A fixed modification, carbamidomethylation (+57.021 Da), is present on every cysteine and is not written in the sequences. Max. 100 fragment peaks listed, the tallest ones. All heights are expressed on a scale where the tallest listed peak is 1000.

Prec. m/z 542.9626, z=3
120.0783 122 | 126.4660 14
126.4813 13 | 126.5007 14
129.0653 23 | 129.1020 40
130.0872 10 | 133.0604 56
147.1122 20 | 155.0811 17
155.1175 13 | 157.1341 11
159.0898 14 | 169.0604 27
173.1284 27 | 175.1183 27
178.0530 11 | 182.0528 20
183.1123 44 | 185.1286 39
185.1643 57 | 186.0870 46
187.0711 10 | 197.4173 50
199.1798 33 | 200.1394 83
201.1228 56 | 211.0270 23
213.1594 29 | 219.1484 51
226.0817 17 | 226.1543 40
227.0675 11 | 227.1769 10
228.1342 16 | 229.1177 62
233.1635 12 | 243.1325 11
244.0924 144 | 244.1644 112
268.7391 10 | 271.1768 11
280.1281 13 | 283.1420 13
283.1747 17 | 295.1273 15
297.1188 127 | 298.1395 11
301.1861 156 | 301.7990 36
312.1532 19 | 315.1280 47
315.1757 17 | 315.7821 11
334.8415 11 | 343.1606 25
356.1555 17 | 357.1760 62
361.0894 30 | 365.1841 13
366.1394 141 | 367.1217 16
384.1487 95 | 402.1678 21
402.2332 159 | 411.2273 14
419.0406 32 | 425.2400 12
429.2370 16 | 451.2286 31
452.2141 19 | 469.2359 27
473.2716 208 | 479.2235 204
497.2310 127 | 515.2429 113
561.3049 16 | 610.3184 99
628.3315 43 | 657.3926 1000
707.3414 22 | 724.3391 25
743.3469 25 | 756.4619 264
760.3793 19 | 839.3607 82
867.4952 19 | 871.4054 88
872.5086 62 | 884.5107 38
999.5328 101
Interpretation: EGQSLIDQVIAATGPK
P(correct): 0.99
Alternatives: n/a
Modified residues: none
Molecular formula: C70H119N19O25
Mass error: +2.2 ppm
Explained intensity: 70%
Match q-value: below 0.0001
Protein: Uncharacterized protein (SMACR_00141, A0A8S8ZJ23)
Residues: 36-51
Neutral mass: 1625.866 Da
Peak identities:
y7 657.3926
y8 756.4619
y5 473.2716
y4 402.2332
y3 301.1861
DQ internal 244.0924
b3-H2O 297.1188
b5-H2O 497.2310
b5 515.2429
y2 244.1644
y10 999.5328
b6-H2O 610.3184
b4-H2O 384.1487
b8 871.4054
IDQ internal 357.1760
ID internal 229.1177
VI-CO internal 185.1643
SL internal 201.1228
b3 315.1280
GQ internal 186.0870
SL-H2O internal 183.1123
b6 628.3315
y2-H2O 226.1543
y1-H2O 129.1020
IA internal 185.1286
y9 884.5107
VI internal 213.1594
b2-H2O 169.0604
SL-CO internal 173.1284
DQV internal 343.1606
b7 743.3469
b4 402.1678
y1 147.1122
y9-NH3 867.4952
GP internal 155.0811
y3-H2O 283.1747
y5-H2O²⁺ 228.1342
IA-CO internal 157.1341
y1-NH3 130.0872
b2 187.0711

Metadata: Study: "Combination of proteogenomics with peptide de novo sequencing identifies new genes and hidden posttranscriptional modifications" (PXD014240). The sample is from Sordaria macrospora. Conditions of this sample: strain: R19027 (wild type); genotype: wild type; genome: PRJNA391581; material: mycelium; time: 7 days; medium: BMM liquid medium; method: trypsin digestion, pH 8. Protease used: trypsin.